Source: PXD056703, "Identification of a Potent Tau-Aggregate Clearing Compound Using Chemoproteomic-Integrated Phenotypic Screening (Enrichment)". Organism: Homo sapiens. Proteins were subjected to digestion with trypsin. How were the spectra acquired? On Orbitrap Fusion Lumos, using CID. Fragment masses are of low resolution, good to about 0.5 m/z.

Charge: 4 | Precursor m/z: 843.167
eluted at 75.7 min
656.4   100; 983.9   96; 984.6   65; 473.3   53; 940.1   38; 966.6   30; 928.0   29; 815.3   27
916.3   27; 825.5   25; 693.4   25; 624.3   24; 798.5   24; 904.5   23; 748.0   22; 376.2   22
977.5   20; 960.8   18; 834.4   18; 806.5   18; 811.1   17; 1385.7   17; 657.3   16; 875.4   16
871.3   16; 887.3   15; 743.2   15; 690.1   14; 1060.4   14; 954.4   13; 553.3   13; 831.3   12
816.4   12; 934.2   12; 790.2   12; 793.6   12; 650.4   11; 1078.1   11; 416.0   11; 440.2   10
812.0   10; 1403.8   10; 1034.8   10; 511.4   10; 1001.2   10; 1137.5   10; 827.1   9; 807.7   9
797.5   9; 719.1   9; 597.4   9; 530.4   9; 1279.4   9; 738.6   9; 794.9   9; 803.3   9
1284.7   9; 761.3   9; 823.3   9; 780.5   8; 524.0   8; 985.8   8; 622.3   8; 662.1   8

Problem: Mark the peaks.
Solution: 376.2 y1 +K[+229.1629] | 473.3 y2 +P | 416.0 y3++ +K[+229.1629] | 524.0 y5++ +SE | 597.4 y6++ +M[+15.9949] | 983.9 y12++ | 1034.8 y13++ +T | 1078.1 y14++ +S | 887.3 y19+++ | 916.3 y20+++ +S | 940.1 y21+++ +A | 440.2 b5 | 553.3 b6 +L | 624.3 b7 +A | 798.5 b9 +SS | 1403.8 b15 | 780.5 b9-H2O | 693.4 b8-H2O or b15-H2O++ | 806.5 b17-H2O++ or y9++ | 815.3 b17++ or y17+++

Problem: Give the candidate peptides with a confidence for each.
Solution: LAALALASSENSSSTPEEC[+57.0215]EEM[+15.9949]SEK[+229.1629]PK[+229.1629] [secure, 99%]

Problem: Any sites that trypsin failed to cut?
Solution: It has none.